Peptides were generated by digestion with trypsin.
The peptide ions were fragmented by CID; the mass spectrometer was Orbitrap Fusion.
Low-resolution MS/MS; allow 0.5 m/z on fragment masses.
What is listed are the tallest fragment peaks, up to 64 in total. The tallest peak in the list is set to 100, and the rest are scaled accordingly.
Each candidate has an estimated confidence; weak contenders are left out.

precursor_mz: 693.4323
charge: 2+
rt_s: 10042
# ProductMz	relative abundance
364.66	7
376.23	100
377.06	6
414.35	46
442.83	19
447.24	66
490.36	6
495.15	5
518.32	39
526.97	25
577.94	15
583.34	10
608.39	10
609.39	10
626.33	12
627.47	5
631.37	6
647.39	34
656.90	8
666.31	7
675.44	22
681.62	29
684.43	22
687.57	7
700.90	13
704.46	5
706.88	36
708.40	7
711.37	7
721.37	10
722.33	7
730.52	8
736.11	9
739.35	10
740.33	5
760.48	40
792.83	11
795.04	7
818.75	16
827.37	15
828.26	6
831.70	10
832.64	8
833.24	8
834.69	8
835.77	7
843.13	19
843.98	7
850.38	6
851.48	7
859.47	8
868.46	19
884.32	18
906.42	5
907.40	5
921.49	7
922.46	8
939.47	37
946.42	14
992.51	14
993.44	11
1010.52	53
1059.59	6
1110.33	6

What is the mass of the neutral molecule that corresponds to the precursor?
M = (m/z − 1.00728) × 2 = 1384.850 Da.

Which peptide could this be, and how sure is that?
VNLLSVLEAAK[+229.1629] (near certain, 99%)

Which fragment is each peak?
y1 at 376.23, y1 M+1 at 377.06, y2 at 447.24, y3 at 518.32, b6-H2O at 608.39, b6 at 626.33, b6 M+1 at 627.47, y4 at 647.39, p-H2O++ at 684.43, b7-H2O at 721.37, b7 at 739.35, b7 M+1 at 740.33, y5 at 760.48, b8-H2O at 850.38, b8-NH3 at 851.48, y6 at 859.47, b8 at 868.46, b9-H2O at 921.49, b9-NH3 at 922.46, b9 at 939.47, y7 at 946.42, b10-H2O at 992.51, b10-H2O M+1 at 993.44, b10 at 1010.52, y8 at 1059.59